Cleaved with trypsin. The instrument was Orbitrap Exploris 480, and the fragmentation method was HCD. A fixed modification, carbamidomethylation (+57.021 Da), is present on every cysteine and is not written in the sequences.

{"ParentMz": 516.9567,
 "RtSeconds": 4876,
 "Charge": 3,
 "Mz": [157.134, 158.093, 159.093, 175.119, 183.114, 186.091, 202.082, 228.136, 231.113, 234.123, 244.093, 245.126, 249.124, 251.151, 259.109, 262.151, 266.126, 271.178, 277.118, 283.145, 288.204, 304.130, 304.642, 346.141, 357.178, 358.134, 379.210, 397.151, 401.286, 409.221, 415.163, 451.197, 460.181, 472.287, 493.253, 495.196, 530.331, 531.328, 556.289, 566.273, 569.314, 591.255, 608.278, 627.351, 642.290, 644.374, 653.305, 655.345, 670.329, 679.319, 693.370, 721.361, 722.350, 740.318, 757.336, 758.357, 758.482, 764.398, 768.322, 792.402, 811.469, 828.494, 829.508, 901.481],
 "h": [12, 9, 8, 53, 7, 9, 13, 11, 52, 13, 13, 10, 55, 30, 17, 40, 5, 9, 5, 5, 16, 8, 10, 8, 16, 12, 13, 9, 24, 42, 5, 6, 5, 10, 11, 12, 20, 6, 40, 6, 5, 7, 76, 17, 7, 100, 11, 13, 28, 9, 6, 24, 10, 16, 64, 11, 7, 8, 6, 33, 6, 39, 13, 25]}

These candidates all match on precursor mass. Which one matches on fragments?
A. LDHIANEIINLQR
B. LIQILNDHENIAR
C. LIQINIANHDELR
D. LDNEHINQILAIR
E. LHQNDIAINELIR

E; LHQNDIAINELIR. b and y ions matched: 1 for A, 1 for B, 2 for C, 3 for D and 13 for E.

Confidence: 99%
Identified fragments:
- 175.119: y1
- 288.204: y2
- 401.286: y3
- 530.331: y4
- 644.374: y5
- 828.494: y7
- 251.151: b2
- 379.210: b3
- 493.253: b4
- 608.278: b5
- 304.642: b5²⁺
- 721.361: b6
- 792.402: b7
- 158.093: y1-NH3
- 271.178: y2-NH3
- 627.351: y5-NH3
- 811.469: y7-NH3
- 591.255: b5-NH3
- 566.273: b10-NH3²⁺
- 693.370: a6
- 228.136: int IN
- 244.093: int NE
- 266.126: int HQ
- 357.178: int INE
- 358.134: int QND
- 495.196: int HQND